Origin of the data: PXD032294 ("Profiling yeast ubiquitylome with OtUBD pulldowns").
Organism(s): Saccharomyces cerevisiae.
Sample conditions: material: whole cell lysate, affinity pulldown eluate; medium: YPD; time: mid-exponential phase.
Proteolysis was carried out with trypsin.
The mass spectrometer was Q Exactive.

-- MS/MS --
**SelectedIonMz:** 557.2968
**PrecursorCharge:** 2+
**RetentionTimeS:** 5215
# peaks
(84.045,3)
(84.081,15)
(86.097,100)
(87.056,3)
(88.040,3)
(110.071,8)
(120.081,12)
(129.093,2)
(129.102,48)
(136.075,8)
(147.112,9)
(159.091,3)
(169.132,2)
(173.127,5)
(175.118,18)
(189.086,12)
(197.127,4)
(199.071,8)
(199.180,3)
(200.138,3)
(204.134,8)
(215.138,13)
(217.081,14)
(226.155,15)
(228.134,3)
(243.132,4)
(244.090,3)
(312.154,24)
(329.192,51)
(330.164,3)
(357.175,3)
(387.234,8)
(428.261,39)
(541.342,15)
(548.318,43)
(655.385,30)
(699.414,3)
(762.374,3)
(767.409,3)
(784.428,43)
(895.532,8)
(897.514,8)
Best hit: DTIENIVPGR 99%
Elemental formula: C47H80N14O17
Theoretical neutral mass: 1112.5826 Da
Precursor error: -3.2 ppm
Share of listed intensity explained: 67%
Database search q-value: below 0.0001
Protein match: rRNA biogenesis protein RRP5 (RRP5, Q05022)
Position in protein: 687-696
Species: Saccharomyces cerevisiae
Residues the ladder does not order: D1-T2, P8-G9
Peak annotations: 84.045 (imm(E-H2O)) | 86.097 (imm(L/I)) | 87.056 (imm(N)) | 88.040 (a1) | 169.132 (int. VP-CO) | 175.118 (y1) | 189.086 (a2) | 197.127 (int. VP) | 199.071 (b2-H2O) | 200.138 (int. NI-CO) | 215.138 (int. TI) | 217.081 (b2) | 228.134 (int. NI) | 243.132 (int. IE) | 244.090 (int. EN) | 312.154 (b3-H2O) | 329.192 (y3) | 330.164 (b3) | 357.175 (int. IEN) | 428.261 (y4) | 541.342 (y5) | 655.385 (y6) | 767.409 (y7-NH3) | 784.428 (y7) | 897.514 (y8)